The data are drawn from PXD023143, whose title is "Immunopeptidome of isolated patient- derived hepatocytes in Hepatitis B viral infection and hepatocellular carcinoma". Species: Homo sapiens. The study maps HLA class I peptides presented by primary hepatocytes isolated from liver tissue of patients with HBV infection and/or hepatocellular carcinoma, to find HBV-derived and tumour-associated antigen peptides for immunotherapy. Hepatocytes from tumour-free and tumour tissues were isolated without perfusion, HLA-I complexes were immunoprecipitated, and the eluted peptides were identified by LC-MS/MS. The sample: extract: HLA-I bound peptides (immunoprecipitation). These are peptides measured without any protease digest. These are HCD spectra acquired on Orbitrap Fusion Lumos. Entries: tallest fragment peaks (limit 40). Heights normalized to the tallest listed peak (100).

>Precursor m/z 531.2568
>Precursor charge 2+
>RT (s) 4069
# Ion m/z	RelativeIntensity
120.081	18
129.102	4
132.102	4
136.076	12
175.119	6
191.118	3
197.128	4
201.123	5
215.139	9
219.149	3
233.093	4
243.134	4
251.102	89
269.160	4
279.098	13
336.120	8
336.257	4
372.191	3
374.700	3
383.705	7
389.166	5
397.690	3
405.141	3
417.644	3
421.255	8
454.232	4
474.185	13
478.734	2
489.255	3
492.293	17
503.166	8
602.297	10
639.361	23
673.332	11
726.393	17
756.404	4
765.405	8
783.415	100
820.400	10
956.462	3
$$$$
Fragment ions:
* 175.119 = y1 +R
* 421.255 = y3 +FV
* 492.293 = y4 +A
* 639.361 = y5 +F
* 726.393 = y6 +S
* 783.415 = y7 +G
* 279.098 = b2 +DY
* 336.120 = b3 +G
* 765.405 = y7-H2O
* 405.141 = b4-H2O
* 251.102 = a2
* 120.081 = imm. F
* 136.076 = imm. Y
Match: DYGSFAFVR (high)
Modified residues: none
Elemental formula: C50H68N12O14
Monoisotopic mass: 1060.4978 Da
Error: +1.2 ppm
Matched intensity: 70%
Cleavages seen: 6 of 8
Taxon: Homo sapiens
Measured neutral mass: 1060.499 Da